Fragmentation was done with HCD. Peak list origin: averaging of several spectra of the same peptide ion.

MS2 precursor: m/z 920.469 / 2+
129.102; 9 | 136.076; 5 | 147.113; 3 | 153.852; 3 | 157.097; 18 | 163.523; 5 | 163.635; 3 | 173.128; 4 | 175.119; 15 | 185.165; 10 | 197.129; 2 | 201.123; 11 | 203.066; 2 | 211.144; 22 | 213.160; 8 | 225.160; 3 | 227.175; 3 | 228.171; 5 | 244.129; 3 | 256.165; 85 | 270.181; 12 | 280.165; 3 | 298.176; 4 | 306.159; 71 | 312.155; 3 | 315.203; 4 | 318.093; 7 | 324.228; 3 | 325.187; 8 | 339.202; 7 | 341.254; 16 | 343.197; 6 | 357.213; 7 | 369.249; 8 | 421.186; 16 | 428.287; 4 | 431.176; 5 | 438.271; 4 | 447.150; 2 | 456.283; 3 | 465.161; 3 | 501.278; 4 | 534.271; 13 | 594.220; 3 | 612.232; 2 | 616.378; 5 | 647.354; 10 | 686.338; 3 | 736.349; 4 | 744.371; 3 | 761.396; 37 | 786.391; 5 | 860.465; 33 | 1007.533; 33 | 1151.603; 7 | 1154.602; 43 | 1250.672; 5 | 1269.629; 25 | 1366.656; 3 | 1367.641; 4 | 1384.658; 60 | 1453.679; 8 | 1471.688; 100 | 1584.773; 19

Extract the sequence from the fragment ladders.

The 2+ precursor at m/z 920.469 corresponds to a neutral mass of 1838.923 Da.

y series from the C-terminal end, starting value H2O + H+ (19.018):
y1 175.119: +156.101 = R
y2 306.159: +131.040 = M
y3 421.186: +115.027 = D
y4 534.271: +113.085 = L/I
y5 647.354: +113.083 = L/I
y6 761.396: +114.042 = N
y7 860.465: +99.069 = V
y8 1007.533: +147.068 = F
y9 1154.602: +147.069 = F
y10 1269.629: +115.027 = D
y11 1384.658: +115.029 = possibly D
y12 1471.688: +87.030 = S
y13 1584.773: +113.085 = L/I
From the last y ion to the whole peptide (MH+): 255.16 = a gap, perhaps R + V

With a proton (1.007) as the starting point, the b ladder from the N-terminus reads:
b(n) 157.097: +156.090 = a gap, perhaps R, or G + V
b(n) 256.165: +99.068 = V
b(n) 369.249: +113.084 = L/I
b(n) 456.283: +87.034 = S
b(n) 686.338: +230.055 = possibly D + D

Reading, N- to C-terminus: {156.090}VLS{115.029}DFFVNLLDMR (unresolved stretches are given as masses). Mass does not tell L from I, so L stands for either.

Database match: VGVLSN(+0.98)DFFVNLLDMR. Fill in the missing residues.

VG accounts for the 156.090 gap (calc. 156.090).
N(+0.98) accounts for the 115.029 gap (calc. 115.027).
Calculated mass 1838.924 Da; observed 1838.923 Da.

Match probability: 0.99
Fragment matches:
- a2, 129.102
- b2, 157.097
- internal LS-CO, 173.128
- y1, 175.119
- internal VL-CO, 185.165
- internal LS, 201.123
- internal SN(+0.98), 203.066
- internal VL, 213.160
- internal LL, 227.175
- a3, 228.171
- b3, 256.165
- internal GVL, 270.181
- y2, 306.159
- internal SN(+0.98)D, 318.093
- a4, 341.254
- internal GVLS, 357.213
- b4, 369.249
- y3, 421.186
- a5, 428.287
- internal LSN(+0.98)D, 431.176
- b5-H2O, 438.271
- b5, 456.283
- internal SN(+0.98)DF, 465.161
- y4, 534.271
- y5, 647.354
- b7, 686.338
- y12^2, 736.349
- y6-NH3, 744.371
- y6, 761.396
- y7, 860.465
- y8, 1007.533
- y9, 1154.602
- y10, 1269.629
- y11-H2O, 1366.656
- y11-NH3, 1367.641
- y11, 1384.658
- y12-H2O, 1453.679
- y12, 1471.688
- y13, 1584.773